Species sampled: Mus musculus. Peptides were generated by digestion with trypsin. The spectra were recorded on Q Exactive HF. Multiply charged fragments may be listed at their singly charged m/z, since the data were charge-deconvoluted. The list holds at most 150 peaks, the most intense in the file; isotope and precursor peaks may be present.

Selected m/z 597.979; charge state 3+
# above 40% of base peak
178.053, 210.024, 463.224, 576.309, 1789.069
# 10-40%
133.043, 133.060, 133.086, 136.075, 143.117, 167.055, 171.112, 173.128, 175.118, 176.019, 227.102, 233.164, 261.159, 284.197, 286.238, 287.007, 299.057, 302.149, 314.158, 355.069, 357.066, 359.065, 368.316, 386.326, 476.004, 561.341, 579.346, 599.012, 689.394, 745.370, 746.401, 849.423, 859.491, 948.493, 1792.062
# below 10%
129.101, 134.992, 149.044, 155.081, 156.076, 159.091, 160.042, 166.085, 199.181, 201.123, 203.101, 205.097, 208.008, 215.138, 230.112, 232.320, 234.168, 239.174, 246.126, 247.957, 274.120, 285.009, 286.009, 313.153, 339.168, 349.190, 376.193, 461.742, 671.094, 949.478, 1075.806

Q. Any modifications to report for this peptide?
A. Yes. Present: carbamidomethylation on C10.

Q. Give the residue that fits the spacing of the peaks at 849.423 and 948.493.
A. Taking the difference yields 99.070, in agreement with valine (V), residue mass 99.068.

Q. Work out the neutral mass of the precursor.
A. From (m/z − 1.00728) × 3 we get 1790.915 Da.

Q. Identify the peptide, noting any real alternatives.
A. VTSDTQIVVC(cam)LLSSNR (high)

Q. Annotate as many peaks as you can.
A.
* 463.224 = y4
* 576.309 = y5
* 849.423 = y7
* 175.118 = y1
* 948.493 = y8
* 173.128 = a2
* 745.370 = b7
* 133.043 = imm C(cam)
* 689.394 = y6
* 376.193 = y3
* 201.123 = b2

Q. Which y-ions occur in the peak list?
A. y1, y3, y4, y5, y6, y7 and y8.

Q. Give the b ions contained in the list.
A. b2 and b7.

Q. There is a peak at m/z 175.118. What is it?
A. m/z 175.118 represents y1, namely the last residue (R), charge 1+.